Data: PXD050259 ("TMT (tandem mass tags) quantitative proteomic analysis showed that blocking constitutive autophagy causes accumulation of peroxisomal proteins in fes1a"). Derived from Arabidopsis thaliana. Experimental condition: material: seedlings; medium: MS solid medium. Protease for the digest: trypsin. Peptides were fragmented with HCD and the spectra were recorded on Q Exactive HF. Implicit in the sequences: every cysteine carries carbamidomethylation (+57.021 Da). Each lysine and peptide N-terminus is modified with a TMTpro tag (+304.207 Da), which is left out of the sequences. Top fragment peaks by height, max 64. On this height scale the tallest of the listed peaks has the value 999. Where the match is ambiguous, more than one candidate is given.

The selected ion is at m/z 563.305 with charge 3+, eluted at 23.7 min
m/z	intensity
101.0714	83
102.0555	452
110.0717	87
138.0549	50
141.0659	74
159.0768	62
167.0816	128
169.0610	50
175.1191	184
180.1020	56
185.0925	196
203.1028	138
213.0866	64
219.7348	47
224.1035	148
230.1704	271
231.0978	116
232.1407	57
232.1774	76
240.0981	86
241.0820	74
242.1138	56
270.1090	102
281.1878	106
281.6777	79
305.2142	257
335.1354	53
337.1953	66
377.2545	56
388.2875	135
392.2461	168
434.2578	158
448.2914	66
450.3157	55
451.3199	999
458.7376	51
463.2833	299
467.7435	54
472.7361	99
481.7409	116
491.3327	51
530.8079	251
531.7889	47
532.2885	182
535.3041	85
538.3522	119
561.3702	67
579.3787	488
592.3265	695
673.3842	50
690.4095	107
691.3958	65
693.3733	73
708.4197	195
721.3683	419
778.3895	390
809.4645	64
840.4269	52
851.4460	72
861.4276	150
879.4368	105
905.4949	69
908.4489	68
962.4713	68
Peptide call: SAEEGTTEQK, very high, 99%
Modifications: only the fixed ones
Elemental formula: C58[13C]14H120N14[15N]4O27
Intensity explained: 63%
Cleavages seen: 9 of 9
Neutral mass: 1686.893 Da
Assignments:
451.32	y1
579.38	y2
708.42	y3
809.46	y4
392.25	b1
463.28	b2
592.33	b3
721.37	b4
778.39	b5
879.44	b6
561.37	y2-H2O
281.68	y2-NH3²⁺
690.41	y3-H2O
691.40	y3-NH3
861.43	b6-H2O
962.47	b7-H2O
693.37	a4
851.45	a6
141.07	int(GT-H2O)
159.08	int(GT)
185.09	int(TT-H2O)
203.10	int(TT)
213.09	int(TE-H2O)
231.10	int(TE)
101.07	imm Q
102.06	imm E
305.21	whole tag